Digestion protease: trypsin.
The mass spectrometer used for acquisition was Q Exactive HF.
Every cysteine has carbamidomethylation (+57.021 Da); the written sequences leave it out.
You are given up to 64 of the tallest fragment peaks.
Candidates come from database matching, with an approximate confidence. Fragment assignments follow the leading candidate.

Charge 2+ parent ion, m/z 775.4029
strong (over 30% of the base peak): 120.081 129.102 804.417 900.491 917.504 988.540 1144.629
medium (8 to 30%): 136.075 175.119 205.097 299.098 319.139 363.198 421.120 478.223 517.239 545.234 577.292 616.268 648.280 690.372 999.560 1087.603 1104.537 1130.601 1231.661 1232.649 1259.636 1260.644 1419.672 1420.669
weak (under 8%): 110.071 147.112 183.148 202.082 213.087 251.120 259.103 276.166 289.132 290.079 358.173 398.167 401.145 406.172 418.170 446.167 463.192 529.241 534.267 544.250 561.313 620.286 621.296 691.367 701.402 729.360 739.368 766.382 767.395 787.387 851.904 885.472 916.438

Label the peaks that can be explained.
120.081 -> imm. F; 175.119 -> y1; 202.082 -> internal NS; 205.097 -> b2; 259.103 -> internal GNS; 276.166 -> y2; 319.139 -> b3; 358.173 -> internal NSGV; 363.198 -> y3; 406.172 -> b4; 446.167 -> b5-NH3; 463.192 -> b5; 478.223 -> y4; 544.250 -> b6-H2O; 545.234 -> b6-NH3; 577.292 -> y5; 616.268 -> b7-NH3; 690.372 -> y6; 729.360 -> b8-NH3; 787.387 -> y7-NH3; 804.417 -> y7; 917.504 -> y8; 988.540 -> y9; 1087.603 -> y10; 1144.629 -> y11; 1231.661 -> y12

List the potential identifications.
  FGNSGVAINLVDSTR	0.99

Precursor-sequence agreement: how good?
With a calculated m/z of 775.4021, the error comes to +1.0 ppm.

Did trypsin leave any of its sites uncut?
There are none.